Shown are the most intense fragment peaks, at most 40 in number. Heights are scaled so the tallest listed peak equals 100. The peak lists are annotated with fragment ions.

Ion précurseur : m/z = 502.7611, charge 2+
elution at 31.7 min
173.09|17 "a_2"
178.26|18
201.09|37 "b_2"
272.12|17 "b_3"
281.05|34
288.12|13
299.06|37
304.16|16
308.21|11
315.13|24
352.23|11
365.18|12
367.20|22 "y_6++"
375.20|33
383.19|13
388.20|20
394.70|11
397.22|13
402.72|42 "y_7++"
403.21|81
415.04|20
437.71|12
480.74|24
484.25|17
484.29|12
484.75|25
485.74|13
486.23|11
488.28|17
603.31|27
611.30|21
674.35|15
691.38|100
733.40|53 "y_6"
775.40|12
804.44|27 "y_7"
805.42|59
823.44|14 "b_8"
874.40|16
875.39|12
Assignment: AEAPLRGQY
How sure: fairly confident, 90%
Elemental formula: C44H69N13O14 | Calculated mass: 1003.5087 Da | Mass error: -1.0 ppm | Cleavages seen: 3 of 8 | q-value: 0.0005 | Protein match: Ubiquitin carboxyl-terminal hydrolase MINDY-2 (MINDY2, Q8NBR6) | Protein positions: 98-106 | Precursor neutral mass: 1003.508 Da | Residues whose order the peaks leave open: A1-E2, P4-Q8
Apparently also in the isolation window: EVTADLAER [z=2] - 304.16 [y_2], 375.20 [y_3], 488.28 [y_4], 603.31 [y_5], 674.35 [y_6], 775.40 [y_7]

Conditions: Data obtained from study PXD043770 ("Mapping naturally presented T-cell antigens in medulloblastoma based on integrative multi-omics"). The origin of the sample is Homo sapiens. The sample: material: brain tumor tissue; clinical group: medulloblastoma; extract: HLA class I immunoprecipitation (W6/32). Measurement was carried out with no protease digestion. The instrument was Orbitrap Fusion Lumos, and the fragmentation method was CID.